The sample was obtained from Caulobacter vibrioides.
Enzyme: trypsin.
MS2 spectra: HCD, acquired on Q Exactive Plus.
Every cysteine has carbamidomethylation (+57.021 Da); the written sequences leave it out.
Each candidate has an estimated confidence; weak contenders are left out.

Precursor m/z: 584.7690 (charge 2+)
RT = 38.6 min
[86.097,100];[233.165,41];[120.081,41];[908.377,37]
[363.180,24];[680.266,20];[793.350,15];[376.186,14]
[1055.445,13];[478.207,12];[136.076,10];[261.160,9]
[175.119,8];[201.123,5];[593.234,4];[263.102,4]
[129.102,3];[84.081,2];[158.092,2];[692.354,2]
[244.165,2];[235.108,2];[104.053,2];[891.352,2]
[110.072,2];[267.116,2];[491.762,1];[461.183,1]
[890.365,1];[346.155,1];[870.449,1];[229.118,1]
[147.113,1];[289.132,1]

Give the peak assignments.
L/I immonium (86.097) | M immonium (104.053) | F immonium (120.081) | y1-NH3 (158.092) | y1 (175.119) | internal IS (201.123) | internal DI (229.118) | a2 (233.165) | internal FD-CO (235.108) | b2 (261.160) | internal FD (263.102) | y2-NH3 (289.132) | y3-NH3 (346.155) | y3 (363.180) | b3 (376.186) | y4-NH3 (461.183) | y4 (478.207) | y5 (593.234) | y6 (680.266) | y7 (793.350) | y8-H2O (890.365) | y8-NH3 (891.352) | y8 (908.377) | y9 (1055.445)

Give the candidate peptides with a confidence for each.
IFDISDDGMR
Confidence: 0.99
Other possibilities: none close